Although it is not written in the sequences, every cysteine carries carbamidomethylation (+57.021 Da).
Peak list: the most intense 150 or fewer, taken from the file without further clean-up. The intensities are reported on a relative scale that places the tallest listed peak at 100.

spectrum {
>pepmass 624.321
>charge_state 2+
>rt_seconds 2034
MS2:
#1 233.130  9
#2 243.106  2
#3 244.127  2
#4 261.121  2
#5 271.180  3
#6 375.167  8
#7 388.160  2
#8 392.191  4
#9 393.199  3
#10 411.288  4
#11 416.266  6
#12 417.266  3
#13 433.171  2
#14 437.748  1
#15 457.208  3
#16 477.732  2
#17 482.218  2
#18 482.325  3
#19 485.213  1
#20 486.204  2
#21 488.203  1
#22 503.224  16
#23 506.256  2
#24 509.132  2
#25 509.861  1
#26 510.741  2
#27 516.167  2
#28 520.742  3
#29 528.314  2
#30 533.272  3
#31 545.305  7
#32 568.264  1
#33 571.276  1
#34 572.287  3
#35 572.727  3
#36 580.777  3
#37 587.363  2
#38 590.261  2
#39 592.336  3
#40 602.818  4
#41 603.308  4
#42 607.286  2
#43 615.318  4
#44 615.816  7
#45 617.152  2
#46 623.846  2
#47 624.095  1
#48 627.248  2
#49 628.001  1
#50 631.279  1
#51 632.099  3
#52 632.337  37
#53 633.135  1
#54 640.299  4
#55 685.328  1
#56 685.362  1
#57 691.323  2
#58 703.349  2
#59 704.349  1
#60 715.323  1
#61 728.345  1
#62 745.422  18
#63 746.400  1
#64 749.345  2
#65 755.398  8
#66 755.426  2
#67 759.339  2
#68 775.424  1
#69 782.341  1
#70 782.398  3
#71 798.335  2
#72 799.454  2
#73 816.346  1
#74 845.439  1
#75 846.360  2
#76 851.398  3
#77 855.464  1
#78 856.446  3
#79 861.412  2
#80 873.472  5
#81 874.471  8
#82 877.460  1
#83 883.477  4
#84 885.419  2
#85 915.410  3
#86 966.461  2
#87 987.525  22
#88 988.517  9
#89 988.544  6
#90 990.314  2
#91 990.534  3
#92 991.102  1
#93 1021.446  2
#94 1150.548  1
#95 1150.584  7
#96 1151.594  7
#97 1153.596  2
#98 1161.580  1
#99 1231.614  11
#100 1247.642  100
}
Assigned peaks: 416.266: y3 +QLR | 545.305: y4 +E | 632.337: y5 +S | 745.422: y6 +I | 873.472: y7 +Q | 987.525: y8 +N | 1150.584: y9 +Y | 261.121: b2 +PY | 375.167: b3 +N | 503.224: b4 +Q | 703.349: b6 +IS | 271.180: y2-NH3 | 855.464: y7-H2O | 856.446: y7-NH3 | 485.213: b4-H2O | 486.204: b4-NH3 | 685.328: b6-H2O | 233.130: a2 | 615.318: precursor-H2O++ | 615.816: precursor-NH3++ | 1247.642: precursor | 417.266: y3 13C | 704.349: b6 13C | 1151.594: y9 13C
Candidates:
#1 PYNQISEQLR 0.99
Elemental formula: C54H86N16O18
Order not fixed by the main ion series: Q8-R10

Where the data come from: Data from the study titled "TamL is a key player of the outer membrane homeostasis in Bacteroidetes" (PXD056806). Sample species: Flavobacterium johnsoniae. Sample details: medium: CYE medium. Protease used: trypsin. What were the spectra measured on? timsTOF Pro.